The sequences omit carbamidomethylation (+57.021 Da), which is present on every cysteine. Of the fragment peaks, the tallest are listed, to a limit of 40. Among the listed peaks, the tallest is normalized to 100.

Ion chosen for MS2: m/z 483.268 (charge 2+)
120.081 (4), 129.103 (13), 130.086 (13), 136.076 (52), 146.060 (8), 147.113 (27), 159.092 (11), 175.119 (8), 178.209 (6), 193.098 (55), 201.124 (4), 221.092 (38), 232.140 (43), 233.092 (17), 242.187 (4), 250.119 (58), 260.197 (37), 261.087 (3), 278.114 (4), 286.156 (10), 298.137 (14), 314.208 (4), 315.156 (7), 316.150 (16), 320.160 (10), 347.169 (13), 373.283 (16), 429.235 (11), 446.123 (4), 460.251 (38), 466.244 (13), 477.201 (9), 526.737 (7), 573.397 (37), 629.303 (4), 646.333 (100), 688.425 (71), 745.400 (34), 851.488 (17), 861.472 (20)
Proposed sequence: NYDSLILK
Confidence: very high
Formula: C44H72N10O14 | Monoisotopic mass: 964.5229 Da | Intensity explained: 44% | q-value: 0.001
Ion assignments: 147.113 [y1]; 260.197 [y2]; 373.283 [y3]; 573.397 [y5]; 688.425 [y6]; 851.488 [y7]; 278.114 [b2]; 129.103 [y1-H2O]; 130.086 [y1-NH3]; 242.187 [y2-H2O]; 261.087 [b2-NH3]; 250.119 [a2]; 314.208 [int(SLI)]; 316.150 [int(DSL)]; 429.235 [int(DSLI)]; 136.076 [immonium Y]

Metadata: The study's record names Spodoptera frugiperda and Trichoplusia ni. Sample details: strain: High Five; material: cells; extract: tryptic peptides, high pH reversed-phase prefractionated; method: MaxQuant Andromeda peak list, HCD FTMS. Enzyme: trypsin. Multiply charged fragments may be listed at their singly charged m/z, since the data were charge-deconvoluted.